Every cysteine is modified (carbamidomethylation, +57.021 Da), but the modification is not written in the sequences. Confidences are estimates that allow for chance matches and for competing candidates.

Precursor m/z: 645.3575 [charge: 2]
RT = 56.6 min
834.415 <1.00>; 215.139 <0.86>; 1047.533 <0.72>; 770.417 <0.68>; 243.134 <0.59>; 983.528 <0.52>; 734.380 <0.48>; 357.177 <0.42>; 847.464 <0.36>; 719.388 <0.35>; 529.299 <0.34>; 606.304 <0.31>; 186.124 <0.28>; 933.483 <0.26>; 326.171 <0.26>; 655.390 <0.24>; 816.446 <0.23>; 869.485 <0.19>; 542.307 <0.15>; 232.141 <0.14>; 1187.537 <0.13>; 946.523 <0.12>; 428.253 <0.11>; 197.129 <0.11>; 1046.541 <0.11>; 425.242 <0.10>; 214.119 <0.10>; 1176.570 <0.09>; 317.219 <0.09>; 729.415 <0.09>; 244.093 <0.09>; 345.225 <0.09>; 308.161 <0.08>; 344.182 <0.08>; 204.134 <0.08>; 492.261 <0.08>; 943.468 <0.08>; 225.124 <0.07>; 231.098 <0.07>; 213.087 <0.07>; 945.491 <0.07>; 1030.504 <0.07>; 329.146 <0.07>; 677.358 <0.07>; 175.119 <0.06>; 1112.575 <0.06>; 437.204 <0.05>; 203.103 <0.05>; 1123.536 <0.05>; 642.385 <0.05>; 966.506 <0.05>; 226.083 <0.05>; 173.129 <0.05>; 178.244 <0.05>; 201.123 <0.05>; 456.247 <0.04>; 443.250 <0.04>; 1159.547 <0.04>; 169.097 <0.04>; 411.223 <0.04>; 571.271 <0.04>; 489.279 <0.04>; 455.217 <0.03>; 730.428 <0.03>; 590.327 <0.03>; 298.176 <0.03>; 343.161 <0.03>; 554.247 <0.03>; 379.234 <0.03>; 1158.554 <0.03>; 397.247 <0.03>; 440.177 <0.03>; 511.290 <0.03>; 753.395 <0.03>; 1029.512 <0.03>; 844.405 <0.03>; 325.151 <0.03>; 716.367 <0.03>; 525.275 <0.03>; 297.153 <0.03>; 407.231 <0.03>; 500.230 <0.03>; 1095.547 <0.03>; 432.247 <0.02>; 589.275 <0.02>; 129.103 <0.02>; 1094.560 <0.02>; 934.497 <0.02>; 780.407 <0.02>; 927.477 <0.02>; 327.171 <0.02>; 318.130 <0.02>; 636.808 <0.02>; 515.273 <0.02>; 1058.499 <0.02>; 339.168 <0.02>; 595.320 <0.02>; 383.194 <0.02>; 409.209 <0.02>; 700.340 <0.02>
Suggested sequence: EITVLGSTGSIGR
ID confidence: 99%
Modifications: none; Chemical formula: C54H96N16O20; Calculated mass: 1288.6987 Da; Error: +1.4 ppm; Intensity explained: 28%; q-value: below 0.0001; Neutral mass: 1288.700 Da
Peak labels:
175.12: y1
215.14: a2
225.12: b2-H2O
232.14: y2
243.13: b2
326.17: b3-H2O
344.18: b3
345.23: y3
425.24: b4-H2O
443.25: b4
489.28: y5
590.33: y6
677.36: y7
716.37: y8-H2O
734.38: y8
847.46: y9
927.48: b10-H2O
945.49: b10
Probably co-isolated: LENVDLNM(+15.99)LGR, 2+, precursor 645.33. Ions: b3 357.18, b4 456.25, y4 492.26, b5 571.27, y5 606.30, y6 719.39, y7 834.42, y8 933.48, y9 1047.53, y10 1176.57

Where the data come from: Derived from Moorella thermoacetica ATCC 39073. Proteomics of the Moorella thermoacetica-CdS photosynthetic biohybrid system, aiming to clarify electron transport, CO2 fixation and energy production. Experimental condition: strain: ATCC 39073. Digestion protease: trypsin. Instrument: Orbitrap Fusion Lumos, HCD.